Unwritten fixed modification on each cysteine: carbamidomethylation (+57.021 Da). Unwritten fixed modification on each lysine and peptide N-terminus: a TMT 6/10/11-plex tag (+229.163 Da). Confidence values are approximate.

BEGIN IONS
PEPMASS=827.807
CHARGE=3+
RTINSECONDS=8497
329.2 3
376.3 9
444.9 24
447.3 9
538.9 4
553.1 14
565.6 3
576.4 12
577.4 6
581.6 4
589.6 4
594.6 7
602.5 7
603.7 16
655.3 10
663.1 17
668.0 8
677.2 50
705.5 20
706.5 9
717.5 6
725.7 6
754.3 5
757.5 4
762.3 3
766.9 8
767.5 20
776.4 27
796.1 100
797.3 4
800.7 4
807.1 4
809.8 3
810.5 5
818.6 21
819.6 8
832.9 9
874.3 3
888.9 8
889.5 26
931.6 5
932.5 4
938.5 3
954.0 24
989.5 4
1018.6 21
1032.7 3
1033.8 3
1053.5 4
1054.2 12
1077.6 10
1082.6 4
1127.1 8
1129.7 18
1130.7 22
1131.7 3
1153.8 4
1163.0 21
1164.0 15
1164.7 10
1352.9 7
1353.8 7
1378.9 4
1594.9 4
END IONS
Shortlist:
* VSKN[+0.9840]SETFPTILEEAK: 90%
Chemical formula: C103[13C]12H188N21[15N]3O35; Share of listed intensity explained: 44%; Bond coverage: 13 of 15; Protein's organism: Homo sapiens
Identified fragments: [(329.2, "b1"), (376.3, "y1"), (444.9, "b4++"), (447.3, "y2"), (553.1, "b6++"), (565.6, "y8++"), (576.4, "y3"), (603.7, "b7++"), (668.0, "b8-H2O++"), (677.2, "b8++"), (705.5, "y4"), (706.5, "y4 M+1"), (725.7, "b9++"), (754.3, "y11++"), (776.4, "b10++"), (818.6, "y5"), (819.6, "y5 M+1"), (832.9, "b11++"), (931.6, "y6"), (954.0, "b13++"), (1032.7, "y7"), (1129.7, "y8"), (1352.9, "b8"), (1353.8, "b8 M+1")]

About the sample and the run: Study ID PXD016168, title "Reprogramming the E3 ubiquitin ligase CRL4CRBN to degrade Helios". Source species: Homo sapiens. Peptides were produced with trypsin as the protease. Acquisition: CID on Orbitrap Fusion Lumos. Low-resolution MS/MS; allow 0.5 m/z on fragment masses.